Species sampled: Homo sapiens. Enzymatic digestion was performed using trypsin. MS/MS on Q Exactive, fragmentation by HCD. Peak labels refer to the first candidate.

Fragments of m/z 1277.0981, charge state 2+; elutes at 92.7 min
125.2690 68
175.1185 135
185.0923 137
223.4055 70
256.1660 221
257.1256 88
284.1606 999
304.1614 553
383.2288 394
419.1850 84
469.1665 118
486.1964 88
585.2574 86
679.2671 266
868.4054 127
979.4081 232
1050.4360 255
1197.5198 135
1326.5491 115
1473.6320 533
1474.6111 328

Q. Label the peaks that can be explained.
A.
284.1606  b3
304.1614  y2
1473.6320  y12
383.2288  b4
679.2671  y5
1050.4360  y9
979.4081  y8
256.1660  a3
185.0923  b2
1197.5198  y10
175.1185  y1
868.4054  b8
1326.5491  y11
257.1256  int QQ
486.1964  int QQND
419.1850  y3

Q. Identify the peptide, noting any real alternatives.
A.
* (+42.01)-AAVVQQNDLVFEFASNVMEDER: 99%

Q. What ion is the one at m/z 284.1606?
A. Identity of m/z 284.1606: b3 - the first 3 residues (AAV), charge 1+.

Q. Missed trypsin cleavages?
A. Zero missed sites.

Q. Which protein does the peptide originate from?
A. ETS-related transcription factor Elf-1 (ELF1, P32519), residues 2 to 23.